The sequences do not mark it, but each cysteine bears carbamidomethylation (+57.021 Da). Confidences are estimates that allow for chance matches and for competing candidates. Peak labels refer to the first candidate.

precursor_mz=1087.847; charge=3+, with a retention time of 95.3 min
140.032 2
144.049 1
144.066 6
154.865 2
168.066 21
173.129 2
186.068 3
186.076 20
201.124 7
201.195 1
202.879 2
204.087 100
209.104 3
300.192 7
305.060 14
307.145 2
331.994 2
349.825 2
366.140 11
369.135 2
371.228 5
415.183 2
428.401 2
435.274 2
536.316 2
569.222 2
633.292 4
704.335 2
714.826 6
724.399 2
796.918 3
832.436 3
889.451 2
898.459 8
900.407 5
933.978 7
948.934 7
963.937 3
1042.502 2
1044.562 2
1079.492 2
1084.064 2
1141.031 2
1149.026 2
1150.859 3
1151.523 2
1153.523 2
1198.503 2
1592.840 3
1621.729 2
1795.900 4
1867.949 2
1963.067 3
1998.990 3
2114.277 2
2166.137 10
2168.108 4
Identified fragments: {"y3+ +FLR": 435.274, "y4+ +T": 536.316, "y6+ +TS": 724.399, "y15+": 1592.840, "y15++": 796.918, "y16++ +A": 832.436, "b2+ +TV": 201.124, "b3+ +V": 300.192, "b4+ +A": 371.228, "a2+": 173.129, "HexNAc fragment oxonium": 144.066, "HexNAc-2H2O oxonium": 168.066, "HexNAc-H2O oxonium": 186.076, "HexNAc oxonium": 204.087, "HexHexNAc oxonium": 366.140, "Y0+": 1963.067, "Y1+": 2166.137, "PSTE internal": 415.183}
Candidate: TVVAPSTEGGLN(HexNAc4Hex3)LTSTFLR
Match confidence: strong, 90%
Molecular formula: C136H225N27O64
Calculated mass: 3260.5182 Da
Intensity explained: 64%
Bonds covered: 6 of 18
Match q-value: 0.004
Organism: Mus musculus
Neutral mass: 3260.519 Da

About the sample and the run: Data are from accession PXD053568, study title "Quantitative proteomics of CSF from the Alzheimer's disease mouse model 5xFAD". The sample was prepared from Mus musculus. Conditions of this sample: material: cerebrospinal fluid. The sample was digested using trypsin. Measured on Q Exactive HF (HCD).